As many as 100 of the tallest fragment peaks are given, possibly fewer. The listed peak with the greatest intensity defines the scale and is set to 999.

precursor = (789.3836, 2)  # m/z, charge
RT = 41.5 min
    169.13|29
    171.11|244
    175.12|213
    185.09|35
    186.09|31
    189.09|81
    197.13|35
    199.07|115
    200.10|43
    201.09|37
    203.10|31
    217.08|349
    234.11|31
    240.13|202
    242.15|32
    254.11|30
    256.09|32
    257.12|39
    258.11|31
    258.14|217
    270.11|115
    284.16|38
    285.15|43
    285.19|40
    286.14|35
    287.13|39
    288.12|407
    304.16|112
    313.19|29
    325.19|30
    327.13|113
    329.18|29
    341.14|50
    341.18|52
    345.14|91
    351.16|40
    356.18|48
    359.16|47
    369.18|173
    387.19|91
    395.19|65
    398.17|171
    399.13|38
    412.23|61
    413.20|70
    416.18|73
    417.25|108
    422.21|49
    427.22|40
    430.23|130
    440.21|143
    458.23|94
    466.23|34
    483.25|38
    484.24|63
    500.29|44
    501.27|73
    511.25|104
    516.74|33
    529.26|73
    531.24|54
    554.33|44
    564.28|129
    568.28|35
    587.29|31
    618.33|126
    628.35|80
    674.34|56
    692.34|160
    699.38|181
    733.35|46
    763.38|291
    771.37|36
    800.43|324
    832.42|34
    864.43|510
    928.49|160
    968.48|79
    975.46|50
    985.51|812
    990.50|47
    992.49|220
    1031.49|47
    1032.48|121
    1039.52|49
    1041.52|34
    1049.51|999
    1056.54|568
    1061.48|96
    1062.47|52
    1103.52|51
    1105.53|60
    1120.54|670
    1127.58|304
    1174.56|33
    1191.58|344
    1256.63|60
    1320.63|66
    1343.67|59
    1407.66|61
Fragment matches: 171.11 b2, 175.12 y1, 186.09 GQ internal, 189.09 SE-CO internal, 199.07 SE-H2O internal, 200.10 AQ internal, 201.09 EA internal, 217.08 SE internal, 240.13 b3-H2O, 257.12 AGQ internal, 258.14 b3, 270.11 SEA-H2O internal, 287.13 y2-NH3, 288.12 SEA internal, 304.16 y2, 359.16 SEAA internal, 369.18 b4-H2O, 387.19 b4, 417.25 y3, 430.23 a5, 440.21 b5-H2O, 458.23 b5, 501.27 a6, 511.25 b6-H2O, 516.74 y9-NH3 2+, 529.26 b6, 564.28 y4, 568.28 b7-H2O, 587.29 y11-H2O 2+, 692.34 y5, 699.38 y6-CH4SO, 763.38 y6, 800.43 y7-CH4SO, 864.43 y7, 928.49 y8-CH4SO, 975.46 y8-NH3, 985.51 y9-CH4SO, 992.49 y8, 1031.49 y9-H2O, 1032.48 y9-NH3, 1049.51 y9, 1056.54 y10-CH4SO, 1103.52 y10-NH3, 1120.54 y10, 1127.58 y11-CH4SO, 1174.56 y11-NH3, 1191.58 y11, 1256.63 y12-CH4SO, 1320.63 y12, 1407.66 y13
ID: GLSEAAGQTAQM(ox)LER (99%)
Modified residues: oxidation on M12
Molecular formula: C63H108N20O25S
Monoisotopic mass: 1576.7515 Da
Precursor mass error: +0.7 ppm
Matched intensity: 78%
Protein: Chromosome-associated kinesin KIF4A (KIF4A, O95239)
Species: Homo sapiens
Precursor neutral mass: 1576.753 Da
Order not fixed by the main ion series: G1-L2
Further peaks fit a co-eluting peptide: TTTGLDSAVDPVQM(ox)K [z=2] - 203.10 b2, 422.21 y3, 618.33 y5, 733.35 y6, 832.42 y7, 990.50 y9, 1105.53 y10

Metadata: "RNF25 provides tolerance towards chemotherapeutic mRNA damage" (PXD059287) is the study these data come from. The sample analysed here came from Homo sapiens. Sample details: strain: HAP1; material: cells; dose: 5 µM; time: 4 hours; extract: diGly (ubiquitin remnant) peptide enrichment. Enzyme used for proteolysis: trypsin. Recorded with HCD fragmentation (instrument: Q Exactive Plus).